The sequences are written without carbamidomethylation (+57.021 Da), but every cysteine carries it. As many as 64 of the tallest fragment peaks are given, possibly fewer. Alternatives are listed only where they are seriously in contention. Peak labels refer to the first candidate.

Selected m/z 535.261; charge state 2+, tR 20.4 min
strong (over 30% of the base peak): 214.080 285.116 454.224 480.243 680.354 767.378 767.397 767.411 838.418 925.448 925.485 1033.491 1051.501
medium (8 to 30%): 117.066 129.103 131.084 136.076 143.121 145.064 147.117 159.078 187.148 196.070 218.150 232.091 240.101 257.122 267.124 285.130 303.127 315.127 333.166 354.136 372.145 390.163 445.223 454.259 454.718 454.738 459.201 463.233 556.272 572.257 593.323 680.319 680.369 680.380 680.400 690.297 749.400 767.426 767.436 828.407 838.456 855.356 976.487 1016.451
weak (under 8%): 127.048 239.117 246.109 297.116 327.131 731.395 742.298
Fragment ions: y2 218.150; y4 480.243; y5 593.323; y6 680.354; y7 767.397; y8 838.418; y9 925.448; y9++ 463.233; b2 145.064; b3 232.091; b4 303.127; b5 390.163; y1-H2O 129.103; y9-H2O++ 454.224; y9-NH3++ 454.718; b2-H2O 127.048; b3-H2O 214.080; b4-H2O 285.116; b5-H2O 372.145; b7-H2O 572.257; a2 117.066
Matches: {"GSSASSIFDAK": "99%"}
PTMs: none
Calculated mass: 1068.5088 Da
Bond coverage: 7 of 10
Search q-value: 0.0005
Protein's organism: Opisthorchis viverrini
Order not shown by the fragments: G1-S2, F8-D9, A10-K11

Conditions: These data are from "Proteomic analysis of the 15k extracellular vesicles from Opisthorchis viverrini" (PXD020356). The sample originates from Opisthorchis viverrini. The study characterises the proteome of the larger extracellular vesicles (microvesicles pelleting at 15,000 g) released by the liver fluke Opisthorchis viverrini. Vesicles were split into surface-exposed peptides, luminal cargo and membrane-associated proteins, and each fraction was analysed by LC-MS/MS. The proteins had been digested by trypsin. Analysis was carried out on TripleTOF 6600.